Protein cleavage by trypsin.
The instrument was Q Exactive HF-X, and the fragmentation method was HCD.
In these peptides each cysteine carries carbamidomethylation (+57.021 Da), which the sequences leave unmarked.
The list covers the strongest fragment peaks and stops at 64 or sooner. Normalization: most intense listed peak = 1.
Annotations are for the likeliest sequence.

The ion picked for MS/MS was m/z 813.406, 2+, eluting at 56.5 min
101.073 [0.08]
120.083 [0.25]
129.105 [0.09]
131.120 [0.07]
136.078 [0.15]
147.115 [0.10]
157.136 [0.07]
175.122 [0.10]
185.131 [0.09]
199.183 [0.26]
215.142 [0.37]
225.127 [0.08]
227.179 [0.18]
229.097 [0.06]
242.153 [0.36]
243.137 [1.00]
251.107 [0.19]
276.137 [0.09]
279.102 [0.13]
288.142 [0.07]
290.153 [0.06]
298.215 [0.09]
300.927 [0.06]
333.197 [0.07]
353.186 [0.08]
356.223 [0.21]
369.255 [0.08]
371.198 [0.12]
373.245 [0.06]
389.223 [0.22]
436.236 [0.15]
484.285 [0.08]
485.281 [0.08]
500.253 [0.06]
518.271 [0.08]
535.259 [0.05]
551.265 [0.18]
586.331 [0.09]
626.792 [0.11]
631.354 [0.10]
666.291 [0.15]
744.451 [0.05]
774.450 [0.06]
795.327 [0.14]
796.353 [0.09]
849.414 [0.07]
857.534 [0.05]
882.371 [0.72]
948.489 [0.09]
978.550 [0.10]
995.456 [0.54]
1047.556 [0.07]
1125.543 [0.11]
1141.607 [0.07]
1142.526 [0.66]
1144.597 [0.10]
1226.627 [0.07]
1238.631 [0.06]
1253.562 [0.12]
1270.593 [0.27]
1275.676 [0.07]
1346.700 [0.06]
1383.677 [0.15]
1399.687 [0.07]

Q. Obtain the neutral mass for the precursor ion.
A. 1624.797 Da, which is the difference m/z − 1.00728 multiplied by 2.

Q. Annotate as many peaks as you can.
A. y1 +R 175.122, y3 +FN 436.236, y4 +D 551.265, y5 +D 666.291, y7 +SE 882.371, y8 +L 995.456, y9 +F 1142.526, y10 +Q 1270.593, y11 +I 1383.677, b2 +IE 243.137, b3 +I 356.223, b4 +Q 484.285, b5 +F 631.354, y10-17 1253.562, y10-18^2 626.792, b2-18 225.127, a2 215.142, int. IQ 242.153, int. QF 276.137, int. EIQ-18 353.186, int. EIQ 371.198, int. IQF 389.223, int. EIQF 518.271, immonium Q 101.073, immonium F 120.083

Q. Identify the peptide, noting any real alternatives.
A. IEIQFLSEDDFNR, probability 0.99

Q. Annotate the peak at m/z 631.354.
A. At m/z 631.354: b5, corresponding to the first 5 residues (IEIQF), charge 1+.

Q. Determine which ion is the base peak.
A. Peak at m/z 243.137, assigned b2: the first 2 residues (IE), charge 1+.

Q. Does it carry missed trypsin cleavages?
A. There are none.

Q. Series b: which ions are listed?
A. b2, b3, b4 and b5.